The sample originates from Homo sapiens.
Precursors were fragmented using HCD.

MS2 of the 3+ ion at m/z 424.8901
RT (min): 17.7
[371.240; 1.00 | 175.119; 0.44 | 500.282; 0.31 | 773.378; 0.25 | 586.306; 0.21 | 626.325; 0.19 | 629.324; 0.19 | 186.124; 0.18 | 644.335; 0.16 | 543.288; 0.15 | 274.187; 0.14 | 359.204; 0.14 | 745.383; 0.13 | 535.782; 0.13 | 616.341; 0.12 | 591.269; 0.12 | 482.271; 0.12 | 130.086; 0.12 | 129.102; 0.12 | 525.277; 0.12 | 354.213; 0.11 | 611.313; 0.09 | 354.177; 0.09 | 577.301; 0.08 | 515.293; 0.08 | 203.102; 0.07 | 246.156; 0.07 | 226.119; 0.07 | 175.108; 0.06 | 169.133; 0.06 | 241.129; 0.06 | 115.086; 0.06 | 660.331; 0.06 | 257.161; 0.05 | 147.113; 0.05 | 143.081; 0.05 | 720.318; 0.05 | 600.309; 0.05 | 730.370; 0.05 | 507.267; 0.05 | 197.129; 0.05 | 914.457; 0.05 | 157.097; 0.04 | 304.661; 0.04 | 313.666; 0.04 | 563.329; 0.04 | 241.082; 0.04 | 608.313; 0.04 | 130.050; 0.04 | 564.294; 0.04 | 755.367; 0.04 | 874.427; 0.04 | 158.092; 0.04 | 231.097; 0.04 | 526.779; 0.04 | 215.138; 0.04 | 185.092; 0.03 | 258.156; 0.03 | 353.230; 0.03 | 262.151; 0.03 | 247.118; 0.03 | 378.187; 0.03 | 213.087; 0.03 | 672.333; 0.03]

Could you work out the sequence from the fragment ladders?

The precursor, m/z 424.8901 with charge state 3+, has neutral mass 1271.648 Da.

Reading the y ions from the C-terminus, with water plus a proton (19.018) as the start:
y1 175.119: +156.101 = R
y2 274.187: +99.068 = V
y3 371.240: +97.053 = P
y4 500.282: +129.042 = E
y5 629.324: +129.042 = E
y6 730.370: +101.046 = T
y8 914.457: +184.087 = possibly P + S
From the last y ion up to MH+: 358.20 = an unresolved gap

b ladder, starting at 1.007 for a proton, read from the N-terminus:
b2 203.102: +202.095 = possibly A + M, or T + T
b3 359.204: +156.102 = R
b5 543.288: +184.084 = possibly P + S
b6 644.335: +101.047 = T
b7 773.378: +129.043 = E

So far the sequence reads [gap 202.095]R[gap 184.084]TEEPVR, with masses in place of the unread parts.

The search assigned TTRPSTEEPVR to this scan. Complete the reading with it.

Gap 202.095 -> TT (202.095)
Gap 184.084 -> PS (184.085)
The whole peptide comes to 1271.647 Da, against 1271.648 measured.

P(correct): 0.99
Fragment annotation: 158.092 -> y1-NH3, 169.133 -> internal PV-CO, 175.108 -> a2, 175.119 -> y1, 185.092 -> b2-H2O, 186.124 -> y3^2+, 197.129 -> internal PV, 203.102 -> b2, 213.087 -> internal TE-H2O, 231.097 -> internal TE, 257.161 -> y2-NH3, 258.156 -> internal TR, 274.187 -> y2, 313.666 -> b6-H2O^2+, 353.230 -> y3-H2O, 354.213 -> y3-NH3, 359.204 -> b3, 371.240 -> y3, 378.187 -> b7-H2O^2+, 482.271 -> y4-H2O, 500.282 -> y4, 515.293 -> a5, 525.277 -> b5-H2O, 526.779 -> y9-H2O^2+, 535.782 -> y9^2+, 543.288 -> b5, 577.301 -> y10-H2O^2+, 586.306 -> y10^2+, 611.313 -> y5-H2O, 616.341 -> a6, 626.325 -> b6-H2O, 629.324 -> y5, 644.335 -> b6, 730.370 -> y6, 745.383 -> a7, 755.367 -> b7-H2O, 773.378 -> b7, 914.457 -> y8